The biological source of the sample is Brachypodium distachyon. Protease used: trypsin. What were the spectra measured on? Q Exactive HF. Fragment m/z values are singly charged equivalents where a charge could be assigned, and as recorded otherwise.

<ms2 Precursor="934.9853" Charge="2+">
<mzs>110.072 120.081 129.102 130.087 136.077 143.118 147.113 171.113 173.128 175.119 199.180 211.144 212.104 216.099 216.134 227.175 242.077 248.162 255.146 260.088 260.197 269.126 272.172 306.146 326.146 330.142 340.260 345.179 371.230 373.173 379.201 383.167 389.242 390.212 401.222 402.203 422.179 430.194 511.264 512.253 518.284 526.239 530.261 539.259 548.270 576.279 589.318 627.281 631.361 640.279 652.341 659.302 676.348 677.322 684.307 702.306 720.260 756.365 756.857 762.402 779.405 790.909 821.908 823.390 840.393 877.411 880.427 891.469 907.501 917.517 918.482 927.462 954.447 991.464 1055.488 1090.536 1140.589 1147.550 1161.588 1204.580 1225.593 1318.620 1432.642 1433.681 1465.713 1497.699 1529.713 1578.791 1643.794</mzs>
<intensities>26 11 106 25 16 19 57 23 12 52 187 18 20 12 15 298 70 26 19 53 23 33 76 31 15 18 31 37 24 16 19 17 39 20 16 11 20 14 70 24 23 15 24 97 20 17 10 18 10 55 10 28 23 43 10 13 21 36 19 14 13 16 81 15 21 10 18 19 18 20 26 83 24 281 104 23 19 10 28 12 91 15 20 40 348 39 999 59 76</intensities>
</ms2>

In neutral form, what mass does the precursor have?
1867.956 Da, from (m/z − 1.00728) × 2.

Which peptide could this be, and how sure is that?
LILPGGGGGGVGGGGSSGM[Oxidation]LPR (very strong)

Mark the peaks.
175.119 y1 | 199.180 a2 | 211.144 int LP | 212.104 int PGG | 227.175 b2 | 255.146 y2-NH3 | 269.126 int PGGG | 272.172 y2 | 326.146 int PGGGG | 340.260 b3 | 383.167 int PGGGGG | 589.318 y5 | 676.348 y6 | 756.365 y19-H2O²⁺ | 756.857 y19-NH3²⁺ | 821.908 y20²⁺ | 877.411 y9 | 917.517 b12-H2O | 927.462 y11-CH4SO | 991.464 y11 | 1090.536 y12 | 1147.550 y13 | 1204.580 y14 | 1318.620 y16 | 1432.642 y18 | 1465.713 y19-CH4SO | 1529.713 y19 | 1578.791 y20-CH4SO

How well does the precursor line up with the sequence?
The calculated m/z is 934.9860, so the error is -0.7 ppm.